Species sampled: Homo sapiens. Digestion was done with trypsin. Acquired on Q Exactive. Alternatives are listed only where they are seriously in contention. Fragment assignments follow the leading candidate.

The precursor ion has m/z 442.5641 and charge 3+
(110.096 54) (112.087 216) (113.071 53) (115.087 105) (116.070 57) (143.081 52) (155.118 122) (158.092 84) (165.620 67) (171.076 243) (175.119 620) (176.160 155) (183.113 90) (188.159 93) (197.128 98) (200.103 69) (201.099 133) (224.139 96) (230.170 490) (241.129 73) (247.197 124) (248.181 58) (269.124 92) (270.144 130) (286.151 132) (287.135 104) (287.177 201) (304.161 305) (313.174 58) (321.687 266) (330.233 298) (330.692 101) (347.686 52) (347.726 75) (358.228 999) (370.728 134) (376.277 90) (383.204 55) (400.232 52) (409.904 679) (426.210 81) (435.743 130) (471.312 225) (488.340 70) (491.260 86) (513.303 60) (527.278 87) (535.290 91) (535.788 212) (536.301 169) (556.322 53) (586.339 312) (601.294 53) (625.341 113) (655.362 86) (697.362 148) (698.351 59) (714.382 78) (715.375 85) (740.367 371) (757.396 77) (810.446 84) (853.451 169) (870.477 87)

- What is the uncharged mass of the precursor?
  1324.670 Da, the result of (m/z minus 1.00728) times 3.

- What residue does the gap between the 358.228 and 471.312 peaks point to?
  The peaks are 113.084 apart, matching leucine or isoleucine (L/I) with residue mass 113.084.

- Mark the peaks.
  112.087,imm. R-NH3
158.092,y1-NH3
175.119,y1
230.170,tag ion
286.151,y2-H2O
287.135,y2-NH3
287.177,y4++
304.161,y2
321.687,y5-H3PO4++
330.233,a1
358.228,b1
409.904,precursor-H3PO4+++
435.743,y7-H3PO4++
471.312,b2
556.322,y4-NH3
586.339,b3
655.362,b4-H3PO4
757.396,y6-H3PO4
870.477,y7-H3PO4

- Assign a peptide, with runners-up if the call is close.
  (+229.16)-QLDS(+79.97)LRER
Reliability: firm, 99%

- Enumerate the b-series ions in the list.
  b1, b2 and b3.

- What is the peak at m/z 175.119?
  m/z 175.119 is labelled y1, which refers to the last residue (R), charge 1+.